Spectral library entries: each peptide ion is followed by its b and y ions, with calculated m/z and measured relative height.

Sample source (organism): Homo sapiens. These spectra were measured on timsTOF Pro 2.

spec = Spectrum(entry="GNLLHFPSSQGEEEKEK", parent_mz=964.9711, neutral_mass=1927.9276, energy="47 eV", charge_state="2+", masses=np.array([535.2987, 662.3356, 682.3671, 779.4199, 848.3996, 1063.4902, 1150.5222, 1394.6434]), heights=np.array([36, 61, 100, 54, 44, 38, 27, 71]), annotation=["b5", "y5", "b6", "b7", "y7", "y9", "y10", "y12"])

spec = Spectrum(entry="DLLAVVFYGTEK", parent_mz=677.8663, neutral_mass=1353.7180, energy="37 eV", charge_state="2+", masses=np.array([229.1183, 276.1554, 342.2024, 377.2031, 413.2395, 434.2245, 512.3079, 597.2878, 611.3763, 744.3563, 758.4447, 843.4247, 942.4931, 978.5295, 1013.5302, 1126.6143]), heights=np.array([21, 8, 46, 15, 38, 42, 19, 48, 8, 100, 5, 91, 51, 10, 32, 17]), annotation=["b2", "y2", "b3", "y3", "b4", "y4", "b5", "y5", "b6", "y6", "b7", "y7", "y8", "b9", "y9", "y10"])

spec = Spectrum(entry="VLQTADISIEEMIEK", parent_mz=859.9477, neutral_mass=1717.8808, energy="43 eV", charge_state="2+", masses=np.array([341.2183, 389.2395, 442.2660, 520.2800, 628.3301, 649.3225, 778.3651, 828.4462, 891.4492, 978.4812, 1091.5653, 1206.5923, 1277.6294, 1330.6559, 1378.6770]), heights=np.array([43, 70, 65, 43, 21, 59, 98, 47, 81, 44, 100, 37, 30, 60, 44]), annotation=["b3", "y3", "b4", "y4", "b6", "y5", "y6", "b8", "y7", "y8", "y9", "y10", "y11", "b12", "y12"])

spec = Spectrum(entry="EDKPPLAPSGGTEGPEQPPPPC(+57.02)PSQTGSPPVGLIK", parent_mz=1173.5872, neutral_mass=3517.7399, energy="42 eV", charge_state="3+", masses=np.array([668.8226, 723.4763, 751.3985, 817.9322, 848.4512, 866.4586, 894.4260, 914.9849, 991.4787, 1049.5262, 1120.5726, 1280.7208, 1690.7919]), heights=np.array([78, 63, 60, 33, 29, 52, 60, 100, 66, 38, 78, 31, 21]), annotation=["b14 2+", "y7", "b7", "y16 2+", "b8", "y17 2+", "b18 2+", "y18 2+", "b20 2+", "b11", "y22 2+", "y13", "b17"])

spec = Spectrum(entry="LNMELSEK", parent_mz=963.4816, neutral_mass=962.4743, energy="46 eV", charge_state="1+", masses=np.array([363.1874, 476.2715, 488.2173, 601.3014, 688.3334, 817.3760]), heights=np.array([100, 95, 55, 34, 57, 58]), annotation=["y3", "y4", "b4", "b5", "b6", "b7"])

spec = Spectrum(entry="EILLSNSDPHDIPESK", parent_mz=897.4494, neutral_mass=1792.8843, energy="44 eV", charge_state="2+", masses=np.array([356.2180, 460.2402, 922.4629, 1325.5968, 1438.6809]), heights=np.array([92, 100, 73, 100, 74]), annotation=["b3", "y4", "y8", "y12", "y13"])

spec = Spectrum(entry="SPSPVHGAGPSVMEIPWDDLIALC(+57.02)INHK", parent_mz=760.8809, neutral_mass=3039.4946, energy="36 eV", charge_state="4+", masses=np.array([284.1717, 392.7104, 398.2146, 428.2289, 444.2221, 484.7709, 537.2723, 602.7926, 605.3042, 667.3139, 671.3293, 733.3628, 749.3796, 772.3823, 784.4134, 790.3842, 797.9059, 854.4480, 855.4506, 865.4219, 968.5346, 974.4690, 1073.5375, 1126.0662, 1154.5769, 1196.6456, 1204.5779, 1311.6726, 1333.6205, 1446.7046, 1447.7018]), heights=np.array([40, 17, 32, 26, 48, 76, 72, 51, 19, 74, 55, 38, 44, 66, 62, 88, 100, 17, 82, 90, 34, 36, 35, 47, 14, 14, 26, 21, 31, 29, 34]), annotation=["y2", "y6 2+", "y3", "y7 2+", "b10 2+", "y8 2+", "b12 2+", "b13 2+", "b6", "b14 2+", "y5", "b8", "y12 2+", "b16 2+", "y6", "b9", "y13 2+", "y14 2+", "y7", "b17 2+", "y8", "b11", "b12", "y19 2+", "y20 2+", "y10", "b13", "y11", "b14", "b15", "b27 2+"])

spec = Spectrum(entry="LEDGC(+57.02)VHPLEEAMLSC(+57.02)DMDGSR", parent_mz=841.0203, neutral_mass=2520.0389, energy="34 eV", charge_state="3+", masses=np.array([243.1339, 319.1725, 565.2399, 575.2130, 675.8033, 680.2668, 741.3236, 797.8657, 811.3403, 840.2975, 841.3817, 921.3970, 924.3896, 927.3295, 978.9105, 1040.4136, 1139.9634, 1171.4541, 1204.4847, 1481.6399, 1500.5763]), heights=np.array([59, 27, 100, 35, 50, 33, 75, 52, 29, 22, 53, 29, 93, 90, 50, 35, 48, 11, 47, 21, 10]), annotation=["b2", "y3", "y5", "b5", "b12 2+", "y6", "b13 2+", "b14 2+", "b7", "y7", "b15 2+", "b16 2+", "y16 2+", "y8", "b17 2+", "y9", "y20 2+", "y10", "y21 2+", "b13", "y13"])

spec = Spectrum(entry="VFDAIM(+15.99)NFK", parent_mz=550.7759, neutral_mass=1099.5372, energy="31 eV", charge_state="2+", masses=np.array([247.1441, 362.1711, 408.2242, 546.2922, 555.2595, 668.3436, 739.3807, 854.4077, 1001.4761]), heights=np.array([2, 31, 20, 43, 95, 17, 72, 100, 52]), annotation=["b2", "b3", "y3", "b5", "y4", "y5", "y6", "y7", "y8"])

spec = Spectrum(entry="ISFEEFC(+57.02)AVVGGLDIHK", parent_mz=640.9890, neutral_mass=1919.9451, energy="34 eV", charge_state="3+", masses=np.array([284.1717, 397.2558, 419.7427, 512.2827, 584.8108, 625.3668, 682.3882, 739.4097, 753.3454, 838.4781, 860.9218, 904.4378, 913.3760, 937.5466, 1008.5837, 1083.4816, 1168.6143]), heights=np.array([25, 22, 36, 25, 34, 27, 32, 100, 48, 34, 24, 47, 20, 35, 29, 9, 14]), annotation=["y2", "y3", "y8 2+", "y4", "y11 2+", "y5", "y6", "y7", "b6", "y8", "y15 2+", "y16 2+", "b7", "y9", "y10", "b9", "y11"])

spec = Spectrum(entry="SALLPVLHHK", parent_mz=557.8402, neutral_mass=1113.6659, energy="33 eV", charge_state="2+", masses=np.array([272.1605, 284.1717, 385.2445, 421.2306, 534.3147, 633.3831, 730.4359, 843.5200, 956.6040]), heights=np.array([38, 43, 41, 49, 98, 52, 100, 35, 35]), annotation=["b3", "y2", "b4", "y3", "y4", "y5", "y6", "y7", "y8"])

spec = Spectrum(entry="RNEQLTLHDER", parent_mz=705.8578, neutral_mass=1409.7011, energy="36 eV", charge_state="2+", masses=np.array([304.1616, 400.1939, 419.1885, 556.2474, 669.3315, 742.3842, 770.3792, 855.4683, 1107.5542, 1140.5643]), heights=np.array([100, 80, 45, 99, 53, 30, 20, 43, 58, 65]), annotation=["y2", "b3", "y3", "y4", "y5", "b6", "y6", "b7", "b9", "y9"])

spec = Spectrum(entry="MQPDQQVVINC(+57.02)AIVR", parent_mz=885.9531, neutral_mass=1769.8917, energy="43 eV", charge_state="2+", masses=np.array([260.1064, 274.1874, 357.1591, 387.2714, 458.3085, 472.1860, 600.2446, 618.3392, 728.3032, 732.3821, 827.3716, 845.4662, 926.4400, 944.5346, 1039.5240, 1043.6030, 1171.6616, 1299.7202, 1414.7471, 1511.7999]), heights=np.array([32, 22, 30, 21, 21, 24, 33, 24, 32, 66, 27, 100, 28, 64, 12, 65, 15, 7, 23, 14]), annotation=["b2", "y2", "b3", "y3", "y4", "b4", "b5", "y5", "b6", "y6", "b7", "y7", "b8", "y8", "b9", "y9", "y10", "y11", "y12", "y13"])

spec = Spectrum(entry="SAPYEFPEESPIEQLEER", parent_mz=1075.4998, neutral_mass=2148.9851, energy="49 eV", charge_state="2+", masses=np.array([433.2041, 546.2882, 548.2351, 674.3468, 695.3035, 792.3563, 803.3893, 921.3989, 1013.5262, 1100.5582, 1137.4735, 1229.6008, 1455.6962, 1602.7646]), heights=np.array([92, 42, 41, 66, 73, 49, 61, 49, 100, 47, 83, 32, 39, 16]), annotation=["y3", "y4", "b5", "y5", "b6", "b7", "y6", "b8", "y8", "y9", "b10", "y10", "y12", "y13"])